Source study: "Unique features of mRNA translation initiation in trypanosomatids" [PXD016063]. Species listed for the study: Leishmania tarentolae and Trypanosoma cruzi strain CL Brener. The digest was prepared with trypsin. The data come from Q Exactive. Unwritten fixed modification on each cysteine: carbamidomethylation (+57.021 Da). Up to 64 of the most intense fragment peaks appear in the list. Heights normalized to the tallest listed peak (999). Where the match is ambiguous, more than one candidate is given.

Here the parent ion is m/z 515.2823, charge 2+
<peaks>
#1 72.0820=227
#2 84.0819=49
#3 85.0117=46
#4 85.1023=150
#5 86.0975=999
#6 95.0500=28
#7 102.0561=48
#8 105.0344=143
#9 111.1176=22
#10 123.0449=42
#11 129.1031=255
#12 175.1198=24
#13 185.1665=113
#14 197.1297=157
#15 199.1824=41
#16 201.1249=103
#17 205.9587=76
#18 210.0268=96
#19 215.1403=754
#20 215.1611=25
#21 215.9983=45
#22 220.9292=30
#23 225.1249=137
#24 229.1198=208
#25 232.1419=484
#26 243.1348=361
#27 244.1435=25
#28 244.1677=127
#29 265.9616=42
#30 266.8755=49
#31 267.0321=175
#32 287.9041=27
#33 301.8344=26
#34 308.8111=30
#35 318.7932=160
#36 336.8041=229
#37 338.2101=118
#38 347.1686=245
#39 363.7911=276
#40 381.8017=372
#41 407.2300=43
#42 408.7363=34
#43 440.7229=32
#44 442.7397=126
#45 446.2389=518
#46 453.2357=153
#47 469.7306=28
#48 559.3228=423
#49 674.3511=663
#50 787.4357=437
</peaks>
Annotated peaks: 175.1198 (y(1) +R), 232.1419 (y(2) +G), 347.1686 (y(3) +D), 446.2389 (y(4) +V), 559.3228 (y(5) +I), 674.3511 (y(6) +D), 787.4357 (y(7) +L), 243.1348 (b(2) +EL), 225.1249 (b(2)-H2O), 338.2101 (b(3)-H2O), 453.2357 (b(4)-H2O), 102.0561 (a(1)), 215.1403 (a(2)), 201.1249 (int(LD-CO)), 229.1198 (int(LD)), 72.0820 (imm. V), 86.0975 (imm. L/I)
Likeliest peptide: ELLDIVDGR, 99%
Precursor error: -0.2 ppm
Matched intensity: 65%